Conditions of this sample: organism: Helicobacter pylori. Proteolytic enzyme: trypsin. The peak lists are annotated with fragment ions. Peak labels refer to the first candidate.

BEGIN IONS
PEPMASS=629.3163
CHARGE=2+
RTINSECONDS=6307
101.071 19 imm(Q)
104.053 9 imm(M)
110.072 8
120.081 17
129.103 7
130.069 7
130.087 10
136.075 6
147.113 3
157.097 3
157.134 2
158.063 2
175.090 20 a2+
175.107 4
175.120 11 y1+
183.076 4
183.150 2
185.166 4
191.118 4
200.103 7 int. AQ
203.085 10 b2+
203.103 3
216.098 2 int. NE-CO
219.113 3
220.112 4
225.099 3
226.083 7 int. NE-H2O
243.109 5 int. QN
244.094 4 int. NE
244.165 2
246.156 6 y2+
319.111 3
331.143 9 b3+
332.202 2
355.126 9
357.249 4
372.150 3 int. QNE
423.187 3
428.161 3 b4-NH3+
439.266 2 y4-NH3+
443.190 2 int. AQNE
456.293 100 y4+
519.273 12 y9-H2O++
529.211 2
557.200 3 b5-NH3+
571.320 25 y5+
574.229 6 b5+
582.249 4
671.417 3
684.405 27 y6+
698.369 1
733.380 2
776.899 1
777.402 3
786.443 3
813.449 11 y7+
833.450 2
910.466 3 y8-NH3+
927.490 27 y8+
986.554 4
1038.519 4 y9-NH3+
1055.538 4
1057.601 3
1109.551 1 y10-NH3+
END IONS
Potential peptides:
  MAQNELDPLAR, 99%
Elemental formula: C52H88N16O18S
Error: -0.2 ppm
Cleavages seen: 8 of 10
Source protein: Transcription termination/antitermination protein NusA (nusA, P55977)
Measured neutral mass: 1256.618 Da